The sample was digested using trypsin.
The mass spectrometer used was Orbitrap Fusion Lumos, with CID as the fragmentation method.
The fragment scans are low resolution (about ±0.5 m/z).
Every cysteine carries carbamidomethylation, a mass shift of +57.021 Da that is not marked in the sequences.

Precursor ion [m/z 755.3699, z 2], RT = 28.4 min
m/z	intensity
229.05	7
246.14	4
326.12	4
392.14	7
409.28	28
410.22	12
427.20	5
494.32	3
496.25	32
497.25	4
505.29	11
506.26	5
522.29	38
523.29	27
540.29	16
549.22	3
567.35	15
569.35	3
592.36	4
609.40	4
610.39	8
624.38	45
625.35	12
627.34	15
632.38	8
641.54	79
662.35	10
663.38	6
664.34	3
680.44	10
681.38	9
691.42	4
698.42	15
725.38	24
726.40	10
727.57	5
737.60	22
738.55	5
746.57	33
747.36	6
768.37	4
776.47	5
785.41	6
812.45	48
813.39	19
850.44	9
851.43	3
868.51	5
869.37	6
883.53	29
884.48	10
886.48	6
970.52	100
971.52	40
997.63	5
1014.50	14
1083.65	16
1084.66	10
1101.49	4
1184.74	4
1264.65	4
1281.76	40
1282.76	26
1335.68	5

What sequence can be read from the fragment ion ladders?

The precursor m/z of 755.3699 at charge 2+ translates to a neutral mass of 1508.725 Da.

y series | from C-terminus | start H2O + H+ (19.018):
y2 246.14: +227.12 = possibly A + R, or K/Q + V, or L/I + N (order not shown)
y4 496.25: +250.11 = possibly H + L/I, or S + Y (order not shown)
y5 567.35: +71.10 = A
y6 624.38: +57.03 = G
y7 725.38: +101.00 = T
y8 812.45: +87.07 = S
y9 883.53: +71.08 = A
y10 970.52: +86.99 = S
y11 1083.65: +113.13 = L/I
y12 1184.74: +101.09 = T
y13 1281.76: +97.02 = P
The last y ion falls 227.97 short of MH+, which corresponds to possibly D + L/I, or E + V, or M + P, or N + N (order not shown)

b series | from N-terminus | start H+ (1.007):
b? 326.12: +325.11 = a gap, left open
b? 427.20: +101.08 = T
b? 540.29: +113.09 = L/I
b? 627.34: +87.05 = S
b? 698.42: +71.08 = A
b? 785.41: +86.99 = S
b? 886.48: +101.07 = T
b? 1014.50: +128.02 = possibly K/Q, or A + G (order not shown)
b? 1101.49: +86.99 = S
b? 1335.68: +234.19 = possibly A + Y, or F + S, or H + P, or M(+15.99) + S (order not shown)
From the final b ion to the whole peptide (MH+ minus water): 156.04 = R

The complement of y 246.14 lies 163.11 from b 1101.49: Y
The complement of y 246.14 lies 71.08 from b 1335.68: A

That gives (227.97 Da)PTLSASTGASYAR; these steps do not settle the rest. L stands for leucine or isoleucine, which have the same mass.

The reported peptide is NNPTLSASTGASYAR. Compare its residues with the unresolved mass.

- NN: calculated 228.086, observed 227.97
Whole peptide: calculated 1508.722 Da, measured 1508.725.

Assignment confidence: 0.99
Identified fragments: 970.52 (y10+); 641.54 (y13++); 812.45 (y8+); 624.38 (y6+); 1281.76 (y13+); 971.52 (y10+ isotope); 522.29 (b5-H2O+); 746.57 (parent-H2O++); 496.25 (y4+); 883.53 (y9+); 409.28 (y3+ or b4-H2O+); 1282.76 (y13+ isotope); 725.38 (y7+); 813.39 (y8+ isotope); 540.29 (b5+); 1083.65 (y11+); 698.42 (b7+); 627.34 (b6+); 567.35 (y5+); 1014.50 (b11+); 625.35 (y6+ isotope); 1084.66 (y11+ isotope); 680.44 (b7-H2O+); 884.48 (y9+ isotope); 726.40 (y7+ isotope); 610.39 (b6-NH3+); 632.38 (y13-H2O++); 785.41 (b8+); 886.48 (b9+); 869.37 (b9-NH3+); 997.63 (b11-NH3+); 427.20 (b4+); 868.51 (b9-H2O+); 1335.68 (b14+); 246.14 (y2+); 1184.74 (y12+); 768.37 (b8-NH3+); 497.25 (y4+ isotope); 326.12 (b3+); 609.40 (b6-H2O+); 1101.49 (b12+)